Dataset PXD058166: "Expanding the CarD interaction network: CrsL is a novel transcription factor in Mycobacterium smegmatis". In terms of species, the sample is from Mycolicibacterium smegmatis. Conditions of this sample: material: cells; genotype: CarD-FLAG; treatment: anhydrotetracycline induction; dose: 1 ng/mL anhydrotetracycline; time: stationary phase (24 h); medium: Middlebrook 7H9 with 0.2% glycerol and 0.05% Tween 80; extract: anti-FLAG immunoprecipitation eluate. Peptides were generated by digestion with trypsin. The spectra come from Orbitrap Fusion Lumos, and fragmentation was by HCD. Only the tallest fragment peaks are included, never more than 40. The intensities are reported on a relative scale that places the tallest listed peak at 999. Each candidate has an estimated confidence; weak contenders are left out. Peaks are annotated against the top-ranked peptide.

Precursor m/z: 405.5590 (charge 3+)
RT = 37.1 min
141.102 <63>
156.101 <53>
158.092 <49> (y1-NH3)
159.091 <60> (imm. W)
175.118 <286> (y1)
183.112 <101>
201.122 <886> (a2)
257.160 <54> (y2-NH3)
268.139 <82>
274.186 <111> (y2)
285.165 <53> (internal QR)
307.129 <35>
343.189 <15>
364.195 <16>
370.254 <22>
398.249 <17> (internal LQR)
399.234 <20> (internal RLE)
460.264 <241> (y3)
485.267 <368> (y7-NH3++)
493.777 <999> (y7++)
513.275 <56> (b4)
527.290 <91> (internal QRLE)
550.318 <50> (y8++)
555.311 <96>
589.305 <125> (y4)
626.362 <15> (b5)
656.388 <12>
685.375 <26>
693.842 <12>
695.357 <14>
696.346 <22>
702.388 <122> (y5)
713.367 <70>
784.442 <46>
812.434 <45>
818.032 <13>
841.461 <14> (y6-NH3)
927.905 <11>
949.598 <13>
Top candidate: DLQRLEWVR
Reliability: 99%
Modifications: none; Chemical formula: C54H87N17O15; Monoisotopic mass: 1213.6568 Da; Matched intensity: 83%; Bonds covered: 7 of 8; Organism: Mycolicibacterium smegmatis; Stretches of unproven order: Q3-R4